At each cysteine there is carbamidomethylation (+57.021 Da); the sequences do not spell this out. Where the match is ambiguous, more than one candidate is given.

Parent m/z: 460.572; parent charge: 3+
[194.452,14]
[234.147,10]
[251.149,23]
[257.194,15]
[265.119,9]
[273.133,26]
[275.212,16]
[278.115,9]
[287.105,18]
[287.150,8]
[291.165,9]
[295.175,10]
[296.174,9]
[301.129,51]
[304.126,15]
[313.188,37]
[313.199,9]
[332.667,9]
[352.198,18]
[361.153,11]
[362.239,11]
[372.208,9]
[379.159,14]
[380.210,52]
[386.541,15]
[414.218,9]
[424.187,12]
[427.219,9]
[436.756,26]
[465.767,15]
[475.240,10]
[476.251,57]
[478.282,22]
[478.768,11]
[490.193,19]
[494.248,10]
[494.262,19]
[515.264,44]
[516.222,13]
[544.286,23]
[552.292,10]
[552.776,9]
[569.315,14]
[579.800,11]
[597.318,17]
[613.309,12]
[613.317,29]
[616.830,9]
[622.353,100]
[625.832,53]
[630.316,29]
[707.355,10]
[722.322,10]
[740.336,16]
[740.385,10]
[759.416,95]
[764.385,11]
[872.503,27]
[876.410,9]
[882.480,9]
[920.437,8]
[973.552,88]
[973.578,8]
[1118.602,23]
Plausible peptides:
1. EGGYTIHYPSKK | secure, 99%
Modified residues: none
Molecular formula: C63H94N16O19
Calculated monoisotopic mass: 1378.6881 Da
Bonds covered: 8 of 11
From protein: Aconitate hydratase (acnA, Q57FS8)
Taxon: Brucella abortus
Measured neutral mass: 1378.694 Da
Ions assigned: y2 (275.212), y3 (362.239), y5 (622.353), y6 (759.416), y6^2 (380.210), y7 (872.503), y7^2 (436.756), y8 (973.552), y10^2 (597.318), y11^2 (625.832), y8-NH3^2 (478.768), y9-H2O (1118.602), y11-H2O^2 (616.830), b5-H2O (490.193), b7-H2O (740.336), int. IH (251.149), int. YT (265.119), int. HY-CO (273.133), int. GGY (278.115), int. PSK-H2O (295.175), int. HY (301.129), int. PSK (313.188), int. TIH (352.198), int. GGYT (379.159), int. IHY (414.218), int. YPSK (476.251), int. YTIH (515.264)

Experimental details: Organism(s): Brucella abortus. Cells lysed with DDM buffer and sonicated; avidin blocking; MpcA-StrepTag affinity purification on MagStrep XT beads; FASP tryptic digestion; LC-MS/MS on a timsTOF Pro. Conditions of this sample: material: cell lysate; extract: Strep-tag affinity pull-down of MpcA (MagStrep XT beads). The peptides result from digestion with trypsin. The experiment used timsTOF Pro as its mass spectrometer.